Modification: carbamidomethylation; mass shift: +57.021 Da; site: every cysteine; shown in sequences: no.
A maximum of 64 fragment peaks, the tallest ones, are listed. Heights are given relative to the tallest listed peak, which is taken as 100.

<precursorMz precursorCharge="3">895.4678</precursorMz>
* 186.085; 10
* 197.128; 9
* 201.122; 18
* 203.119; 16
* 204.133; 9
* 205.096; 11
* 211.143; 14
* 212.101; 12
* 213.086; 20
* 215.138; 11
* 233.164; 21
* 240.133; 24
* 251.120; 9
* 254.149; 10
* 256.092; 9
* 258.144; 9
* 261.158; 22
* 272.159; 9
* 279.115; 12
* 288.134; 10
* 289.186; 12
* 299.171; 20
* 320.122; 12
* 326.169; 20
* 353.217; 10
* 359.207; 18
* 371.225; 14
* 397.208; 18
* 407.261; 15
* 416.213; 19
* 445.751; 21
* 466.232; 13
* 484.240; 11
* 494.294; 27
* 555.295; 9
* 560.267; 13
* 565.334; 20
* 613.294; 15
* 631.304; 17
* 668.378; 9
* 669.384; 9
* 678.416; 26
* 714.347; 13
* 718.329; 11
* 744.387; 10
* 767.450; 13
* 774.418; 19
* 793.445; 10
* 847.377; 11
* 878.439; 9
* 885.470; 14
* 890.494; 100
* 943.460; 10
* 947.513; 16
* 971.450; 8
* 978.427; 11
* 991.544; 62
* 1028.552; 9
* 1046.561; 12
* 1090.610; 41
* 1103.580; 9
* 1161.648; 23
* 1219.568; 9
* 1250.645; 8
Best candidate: EKIGQLFMVGFDGTAVTPDLASFIK
Reliability: 0.99
Modifications: none
Molecular formula: C124H194N28O36S
Precursor mass error: -4.3 ppm
Share of listed intensity explained: 68%
Bonds covered: 16 of 24
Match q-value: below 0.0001
Protein match: Beta-N-acetylglucosaminidase (nagZ, A0A0K2G6R4)
Location: 6-30
Species: Nitrospira moscoviensis
Fragment ions:
mz,ion
186.085,internal GQ
201.122,internal VT
204.133,y_3²⁺
205.096,internal GF
213.086,internal PD
233.164,internal LF-CO
240.133,b_2-H2O
251.120,internal FM-CO
254.149,internal TAV-H2O
258.144,b_2
261.158,internal LF
272.159,internal TAV
279.115,internal FM
299.171,internal IGQ
320.122,internal GFD
326.169,internal PDL
353.217,b_3-H2O
371.225,b_3
397.208,internal PDLA
407.261,y_3
445.751,y_8²⁺
484.240,internal PDLAS
494.294,y_4
565.334,y_5
631.304,internal PDLASF
669.384,b_6
678.416,y_6
793.445,y_7
890.494,y_8
947.513,b_8
991.544,y_9
1028.552,b_9-H2O
1046.561,b_9
1090.610,y_10
1103.580,b_10
1161.648,y_11
1250.645,b_11

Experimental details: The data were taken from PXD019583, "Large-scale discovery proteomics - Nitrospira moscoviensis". The specimen is from Nitrospira moscoviensis. Sample details: run type: fraction series; strain: M-1; genome: NZ_CP011801.1; material: cells; medium: NOB mineral salts medium with nitrite; setting: membrane bioreactor, steady state; extract: soluble protein fraction, high pH reversed-phase fractionated; fraction: high pH fraction 8. Digestion of the proteins employed trypsin. Measurements were performed with Q Exactive as the instrument.